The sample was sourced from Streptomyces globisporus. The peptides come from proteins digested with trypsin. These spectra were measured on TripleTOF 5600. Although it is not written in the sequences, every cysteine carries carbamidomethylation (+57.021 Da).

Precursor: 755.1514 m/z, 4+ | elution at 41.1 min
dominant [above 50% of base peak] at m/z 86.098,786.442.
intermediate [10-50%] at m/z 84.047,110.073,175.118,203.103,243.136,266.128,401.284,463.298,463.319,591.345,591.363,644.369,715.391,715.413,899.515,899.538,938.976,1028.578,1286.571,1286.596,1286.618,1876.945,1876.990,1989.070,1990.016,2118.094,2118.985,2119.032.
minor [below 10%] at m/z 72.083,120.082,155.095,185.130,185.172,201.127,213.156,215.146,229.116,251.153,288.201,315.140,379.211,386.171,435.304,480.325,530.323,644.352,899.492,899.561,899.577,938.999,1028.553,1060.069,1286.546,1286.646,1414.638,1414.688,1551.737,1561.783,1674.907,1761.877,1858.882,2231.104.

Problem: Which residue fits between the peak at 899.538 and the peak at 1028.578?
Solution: For a gap of 129.040, the match is glutamate (E), with residue mass 129.043.

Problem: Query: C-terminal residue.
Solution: Arginine (R)

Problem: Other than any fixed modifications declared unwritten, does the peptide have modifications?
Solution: Nope.

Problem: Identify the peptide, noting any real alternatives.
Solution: VLIHQPSSQTGREQLSDLEIAANEILR (secure)

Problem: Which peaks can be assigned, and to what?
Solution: 72.083 imm(V), 86.098 imm(L/I), 110.073 imm(H), 175.118 y1, 213.156 b2, 229.116 DL internal, 288.201 y2, 401.284 y3, 435.304 a4, 463.298 b4, 530.323 y4, 591.363 b5, 644.352 b12-NH3 2+, 644.369 y5, 715.413 y6, 786.442 y7, 899.538 y8, 938.976 b17 2+, 1028.578 y9, 1561.783 b14, 1674.907 b15, 1876.945 b17, 1990.016 b18, 2119.032 b19

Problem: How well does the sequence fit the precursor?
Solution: Calc. m/z 755.1558, error -5.8 ppm.